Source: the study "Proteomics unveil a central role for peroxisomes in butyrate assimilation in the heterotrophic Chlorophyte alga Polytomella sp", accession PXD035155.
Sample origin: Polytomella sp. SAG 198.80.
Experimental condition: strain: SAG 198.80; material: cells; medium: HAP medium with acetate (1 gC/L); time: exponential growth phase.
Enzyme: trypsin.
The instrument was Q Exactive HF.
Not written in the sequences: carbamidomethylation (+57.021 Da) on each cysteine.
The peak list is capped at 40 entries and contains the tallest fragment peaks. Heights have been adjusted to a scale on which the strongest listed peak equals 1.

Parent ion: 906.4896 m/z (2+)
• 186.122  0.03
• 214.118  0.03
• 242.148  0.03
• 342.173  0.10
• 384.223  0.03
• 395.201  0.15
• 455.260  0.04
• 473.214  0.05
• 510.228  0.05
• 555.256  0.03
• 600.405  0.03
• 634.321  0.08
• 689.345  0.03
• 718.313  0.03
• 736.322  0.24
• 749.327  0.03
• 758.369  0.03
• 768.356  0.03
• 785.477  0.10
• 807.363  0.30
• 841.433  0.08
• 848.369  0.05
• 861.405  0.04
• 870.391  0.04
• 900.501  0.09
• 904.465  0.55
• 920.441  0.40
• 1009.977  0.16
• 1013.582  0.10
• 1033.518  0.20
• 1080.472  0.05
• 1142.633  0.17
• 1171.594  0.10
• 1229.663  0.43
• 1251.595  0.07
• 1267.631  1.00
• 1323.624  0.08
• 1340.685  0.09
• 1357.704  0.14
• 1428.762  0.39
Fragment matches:
  600.405 y6
  785.477 y8
  900.501 y9
  1013.582 y10
  1142.633 y11
  1229.663 y12
  1357.704 y13
  1428.762 y14
  384.223 b4
  455.260 b5
  1340.685 y13-NH3
  1251.595 b13-H2O
  242.148 internal GLA
Peptide call: AALQAQSELDGQGLALVK 90%
Modified residues: none
Matched intensity: 30%
Bonds covered: 8 of 17
Order not fixed by the main ion series: A1-Q4, G11-Q12, G13-K18